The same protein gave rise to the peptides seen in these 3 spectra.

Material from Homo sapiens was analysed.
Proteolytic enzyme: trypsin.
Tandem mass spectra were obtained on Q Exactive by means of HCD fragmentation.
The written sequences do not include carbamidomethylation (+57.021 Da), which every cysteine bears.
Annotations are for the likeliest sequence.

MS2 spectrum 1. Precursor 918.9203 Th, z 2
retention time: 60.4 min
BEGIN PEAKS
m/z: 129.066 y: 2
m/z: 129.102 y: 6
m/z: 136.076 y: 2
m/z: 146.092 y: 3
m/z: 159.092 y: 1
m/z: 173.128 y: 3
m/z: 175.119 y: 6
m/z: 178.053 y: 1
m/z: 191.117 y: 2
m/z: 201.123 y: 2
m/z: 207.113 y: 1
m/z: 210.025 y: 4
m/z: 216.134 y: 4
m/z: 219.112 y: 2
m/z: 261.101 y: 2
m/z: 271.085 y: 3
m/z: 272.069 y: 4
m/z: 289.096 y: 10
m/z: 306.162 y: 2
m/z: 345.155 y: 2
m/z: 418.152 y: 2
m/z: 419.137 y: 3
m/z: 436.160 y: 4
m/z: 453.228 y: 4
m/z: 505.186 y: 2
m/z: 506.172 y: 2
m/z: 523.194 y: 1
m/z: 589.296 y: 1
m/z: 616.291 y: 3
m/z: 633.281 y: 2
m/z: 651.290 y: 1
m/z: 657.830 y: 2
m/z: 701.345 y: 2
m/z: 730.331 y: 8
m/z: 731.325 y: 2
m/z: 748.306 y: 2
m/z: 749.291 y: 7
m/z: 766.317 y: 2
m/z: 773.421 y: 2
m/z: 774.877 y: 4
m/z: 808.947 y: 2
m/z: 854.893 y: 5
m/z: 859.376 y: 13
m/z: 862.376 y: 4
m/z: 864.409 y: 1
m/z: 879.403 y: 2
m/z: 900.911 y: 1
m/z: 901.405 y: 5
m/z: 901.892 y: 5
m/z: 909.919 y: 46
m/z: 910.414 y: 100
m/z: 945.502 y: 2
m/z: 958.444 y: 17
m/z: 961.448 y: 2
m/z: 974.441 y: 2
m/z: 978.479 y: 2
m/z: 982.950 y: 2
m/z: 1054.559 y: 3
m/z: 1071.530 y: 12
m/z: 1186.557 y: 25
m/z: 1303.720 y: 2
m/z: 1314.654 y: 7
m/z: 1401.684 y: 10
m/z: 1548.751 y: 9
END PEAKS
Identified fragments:
precursor-17(2+) 910.41
precursor-18(2+) 909.92
y9 1186.56
y7 958.44
y6 859.38
y8 1071.53
y11 1401.68
b2 289.10
y12 1548.75
y5 730.33
y10 1314.65
b6-17 749.29
y1 175.12
y13(2+) 854.89
b2-17 272.07
y3 453.23
int. SK 216.13
y12(2+) 774.88
b7-17 862.38
b3 436.16
y4 616.29
b2-18 271.09
b3-17 419.14
b8-17 961.45
b7 879.40
b4-17 506.17
y10(2+) 657.83
b5-18 633.28
y2 306.16
y11(2+) 701.35
b6 766.32
b6-18 748.31
b4-18 505.19
b3-18 418.15
b8 978.48
Y immonium 136.08
a2 261.10
b4 523.19
b5 651.29
Assignment: QCFSKDIVENYFMR
Est. probability: 99%

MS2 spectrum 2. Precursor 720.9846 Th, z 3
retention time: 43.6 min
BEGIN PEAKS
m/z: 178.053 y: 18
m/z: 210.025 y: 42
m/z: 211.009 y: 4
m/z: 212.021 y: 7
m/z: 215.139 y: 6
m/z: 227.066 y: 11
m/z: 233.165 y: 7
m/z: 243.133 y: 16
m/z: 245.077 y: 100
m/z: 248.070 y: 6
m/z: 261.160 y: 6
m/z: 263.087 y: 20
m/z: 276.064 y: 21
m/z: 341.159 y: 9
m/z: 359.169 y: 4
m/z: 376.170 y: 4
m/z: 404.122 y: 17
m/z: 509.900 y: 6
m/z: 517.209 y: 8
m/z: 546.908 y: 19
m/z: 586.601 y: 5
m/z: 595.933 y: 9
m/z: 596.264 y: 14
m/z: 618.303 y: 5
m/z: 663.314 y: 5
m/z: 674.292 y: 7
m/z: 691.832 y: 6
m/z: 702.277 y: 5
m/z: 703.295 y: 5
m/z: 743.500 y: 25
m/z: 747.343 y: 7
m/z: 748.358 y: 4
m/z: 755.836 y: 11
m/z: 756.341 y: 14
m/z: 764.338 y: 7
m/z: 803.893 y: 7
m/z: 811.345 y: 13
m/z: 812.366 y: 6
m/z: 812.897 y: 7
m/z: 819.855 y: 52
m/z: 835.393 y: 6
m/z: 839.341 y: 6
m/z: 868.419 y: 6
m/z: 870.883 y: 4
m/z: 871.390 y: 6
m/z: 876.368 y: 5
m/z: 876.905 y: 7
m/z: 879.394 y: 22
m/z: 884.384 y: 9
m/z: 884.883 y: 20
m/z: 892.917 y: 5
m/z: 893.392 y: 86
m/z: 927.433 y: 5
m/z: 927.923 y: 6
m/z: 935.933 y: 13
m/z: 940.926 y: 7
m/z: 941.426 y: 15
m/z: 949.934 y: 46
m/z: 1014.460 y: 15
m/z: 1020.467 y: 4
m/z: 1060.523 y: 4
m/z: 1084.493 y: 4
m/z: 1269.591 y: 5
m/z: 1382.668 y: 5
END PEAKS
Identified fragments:
y2-18 245.08
b14(2+) 893.39
b13(2+) 819.86
b15(2+) 949.93
b2 276.06
y2 263.09
b14-17(2+) 884.88
b3 404.12
int. LE 243.13
b15-17(2+) 941.43
b16(2+) 1014.46
b13-17(2+) 811.35
b14-18(2+) 884.38
b4 517.21
int. FL-28 233.17
b15-18(2+) 940.93
b11(2+) 674.29
a2 248.07
int. LE-28 215.14
b7 839.34
int. FL 261.16
y3 376.17
Assignment: DCQLNAHKDHQYQFLED
Est. probability: 99%

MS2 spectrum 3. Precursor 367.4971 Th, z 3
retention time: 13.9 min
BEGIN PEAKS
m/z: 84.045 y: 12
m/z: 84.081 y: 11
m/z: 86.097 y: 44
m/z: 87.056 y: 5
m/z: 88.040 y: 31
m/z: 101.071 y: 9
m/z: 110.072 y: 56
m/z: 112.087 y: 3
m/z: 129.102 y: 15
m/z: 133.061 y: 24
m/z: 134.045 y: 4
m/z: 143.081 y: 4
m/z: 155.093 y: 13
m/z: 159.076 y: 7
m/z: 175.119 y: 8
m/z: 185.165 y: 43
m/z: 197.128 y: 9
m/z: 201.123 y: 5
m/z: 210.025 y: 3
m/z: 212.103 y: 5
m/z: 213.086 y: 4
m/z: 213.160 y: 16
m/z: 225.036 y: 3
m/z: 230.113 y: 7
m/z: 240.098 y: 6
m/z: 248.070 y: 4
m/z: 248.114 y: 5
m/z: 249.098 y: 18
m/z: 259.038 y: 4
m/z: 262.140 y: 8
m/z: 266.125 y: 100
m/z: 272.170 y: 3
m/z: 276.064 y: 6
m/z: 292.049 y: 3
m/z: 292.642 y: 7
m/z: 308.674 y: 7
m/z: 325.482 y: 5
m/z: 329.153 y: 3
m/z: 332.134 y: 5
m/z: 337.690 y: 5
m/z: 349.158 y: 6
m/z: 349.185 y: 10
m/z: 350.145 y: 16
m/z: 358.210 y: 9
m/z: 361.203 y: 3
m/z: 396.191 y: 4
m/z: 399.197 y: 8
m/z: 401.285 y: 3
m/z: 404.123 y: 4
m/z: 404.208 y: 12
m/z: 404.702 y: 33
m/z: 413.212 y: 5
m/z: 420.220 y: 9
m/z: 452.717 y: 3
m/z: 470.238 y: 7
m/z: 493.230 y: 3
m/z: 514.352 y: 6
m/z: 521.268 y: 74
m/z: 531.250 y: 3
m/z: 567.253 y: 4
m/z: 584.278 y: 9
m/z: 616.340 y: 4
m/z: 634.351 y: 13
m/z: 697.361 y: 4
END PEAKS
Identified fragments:
H immonium 110.07
L/I immonium 86.10
y7-17(2+) 404.70
a1 88.04
y7-18(2+) 404.21
Q-17 immonium 84.05
K-17 immonium 84.08
y6(2+) 349.19
Q immonium 101.07
y5 584.28
y3 399.20
y2 262.14
y5(2+) 292.64
y4 470.24
b2 276.06
N immonium 87.06
y7(2+) 413.21
y1 134.05
a2 248.07
y6 697.36
y5-17 567.25
b3 404.12
y8(3+) 329.15
y8(2+) 493.23
Assignment: DCQLNAHKD
Est. probability: 99%

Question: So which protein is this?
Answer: Transcription intermediary factor 1-beta (TRIM28, Q13263).

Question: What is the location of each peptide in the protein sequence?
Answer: QCFSKDIVENYFMR (123-136), DCQLNAHKD (231-239), DCQLNAHKDHQYQFLED (231-247).

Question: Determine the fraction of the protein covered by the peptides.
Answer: 31 of 835 residues, which is 4%.